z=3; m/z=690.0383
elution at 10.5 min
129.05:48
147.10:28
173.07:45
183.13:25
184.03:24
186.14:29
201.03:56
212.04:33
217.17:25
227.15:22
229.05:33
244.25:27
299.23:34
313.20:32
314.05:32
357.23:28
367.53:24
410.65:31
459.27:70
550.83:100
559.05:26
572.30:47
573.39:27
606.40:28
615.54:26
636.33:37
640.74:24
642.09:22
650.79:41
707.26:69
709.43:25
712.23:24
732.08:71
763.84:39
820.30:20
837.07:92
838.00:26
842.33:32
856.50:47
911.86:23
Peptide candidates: {"NNQGQLIAEPFFHLPSKK": 0.99}
Molecular formula: C95H146N26O26
Monoisotopic mass: 2067.0902 Da
Mass error: +1.4 ppm
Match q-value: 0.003
Order not shown by the fragments: G4-Q5, P10-F11, P15-K17
Peak labels: 147.10: y(1)+; 459.27: y(4)+; 572.30: y(5)+; 709.43: y(6)+; 856.50: y(7)+; 550.83: y(9)++; 367.53: y(9)+++; 615.54: y(10)++; 410.65: y(10)+++; 650.79: y(11)++; 707.26: y(12)++; 763.84: y(13)++; 229.05: b(2)+; 357.23: b(3)+; 129.05: y(1)-H2O+; 606.40: y(10)-H2O++; 212.04: b(2)-NH3+; 201.03: a(2)+

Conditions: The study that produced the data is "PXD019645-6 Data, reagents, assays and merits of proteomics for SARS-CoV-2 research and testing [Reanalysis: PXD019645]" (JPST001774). The data also support Vero E6 genome annotation and spectral libraries for DIA and PRM assays of viral proteins. Digestion: trypsin. Instrument used: Orbitrap Fusion Lumos. The fragment scans are low resolution (about ±0.5 m/z).